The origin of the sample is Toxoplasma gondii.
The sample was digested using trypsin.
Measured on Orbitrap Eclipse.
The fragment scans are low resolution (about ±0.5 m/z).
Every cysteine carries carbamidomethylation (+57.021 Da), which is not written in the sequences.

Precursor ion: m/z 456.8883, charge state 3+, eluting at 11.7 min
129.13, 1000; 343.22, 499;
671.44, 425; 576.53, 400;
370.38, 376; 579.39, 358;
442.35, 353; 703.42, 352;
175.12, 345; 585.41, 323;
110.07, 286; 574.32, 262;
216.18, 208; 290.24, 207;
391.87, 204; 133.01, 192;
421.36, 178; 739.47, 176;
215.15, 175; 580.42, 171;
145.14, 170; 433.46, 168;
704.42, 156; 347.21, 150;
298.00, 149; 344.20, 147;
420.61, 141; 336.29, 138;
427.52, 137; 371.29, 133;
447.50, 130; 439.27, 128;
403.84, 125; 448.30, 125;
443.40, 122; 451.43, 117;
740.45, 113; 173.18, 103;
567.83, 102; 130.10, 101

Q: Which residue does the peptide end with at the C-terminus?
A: Arginine [R].

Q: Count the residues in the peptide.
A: The peptide has 12 residues.

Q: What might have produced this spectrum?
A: AKEEAHENLGDR
How sure: very high, 99%
Other possibilities: none in contention

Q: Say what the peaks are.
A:
- 110.07: imm(H)
- 175.12: y1
- 290.24: y2
- 347.21: y3
- 420.61: y7 2+
- 433.46: y11 3+
- 574.32: y5
- 585.41: y10 2+
- 703.42: y6
- 704.42: y6 isotope

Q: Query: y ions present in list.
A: y1, y2, y3, y5, y6, y7, y10 and y11.

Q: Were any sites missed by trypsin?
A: 1, after K2.

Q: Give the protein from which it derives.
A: Uncharacterized protein (TGME49_263200, S8GMF3), residues 323 to 334.